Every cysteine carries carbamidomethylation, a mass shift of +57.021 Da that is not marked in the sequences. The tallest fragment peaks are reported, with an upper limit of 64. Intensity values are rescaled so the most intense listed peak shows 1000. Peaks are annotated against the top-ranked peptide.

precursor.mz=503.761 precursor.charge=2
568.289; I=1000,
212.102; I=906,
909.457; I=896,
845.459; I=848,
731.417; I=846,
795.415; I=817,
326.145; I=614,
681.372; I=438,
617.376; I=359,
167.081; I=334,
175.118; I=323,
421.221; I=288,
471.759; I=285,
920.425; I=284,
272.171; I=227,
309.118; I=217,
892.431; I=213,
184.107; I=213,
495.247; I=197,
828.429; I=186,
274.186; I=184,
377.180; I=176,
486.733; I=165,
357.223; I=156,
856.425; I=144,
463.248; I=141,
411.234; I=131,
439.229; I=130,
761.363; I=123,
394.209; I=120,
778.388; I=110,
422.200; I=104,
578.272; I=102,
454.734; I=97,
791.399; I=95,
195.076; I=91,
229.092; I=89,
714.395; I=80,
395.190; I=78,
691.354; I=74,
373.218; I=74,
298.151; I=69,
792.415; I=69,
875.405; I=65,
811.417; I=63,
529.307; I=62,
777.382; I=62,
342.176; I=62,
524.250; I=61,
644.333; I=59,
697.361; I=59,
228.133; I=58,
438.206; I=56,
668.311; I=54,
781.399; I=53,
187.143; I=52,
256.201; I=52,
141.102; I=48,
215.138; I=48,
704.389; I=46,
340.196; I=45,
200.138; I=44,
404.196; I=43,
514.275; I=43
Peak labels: 175.118: y1; 274.186: y2; 421.221: y3; 568.289: y4; 681.372: y5; 795.415: y6; 909.457: y7; 212.102: b2; 326.145: b3; 439.229: b4; 357.223: y3-CH4SO; 404.196: y3-NH3; 617.376: y5-CH4SO; 731.417: y6-CH4SO; 778.388: y6-NH3; 845.459: y7-CH4SO; 892.431: y7-NH3; 195.076: b2-NH3; 309.118: b3-NH3; 422.200: b4-NH3; 184.107: a2; 298.151: a3; 411.234: a4; 471.759: precursor-CH4SO++; 495.247: precursor-NH3++; 200.138: int(NL-CO); 228.133: int(NL); 229.092: int(NN); 342.176: int(NNL)
Best hit: PNNLFM[Oxidation]VR (firm, 99%)
Elemental formula: C44H71N13O12S | Bond coverage: 7 of 7 | Neutral mass: 1005.507 Da

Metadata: The origin of the sample is Homo sapiens. Conditions of this sample: run type: fraction series; strain: Jurkat; material: cell lysate; extract: ubiquitinated peptides (COFRADIC enrichment); method: Q Exactive. Which fragmentation method? HCD.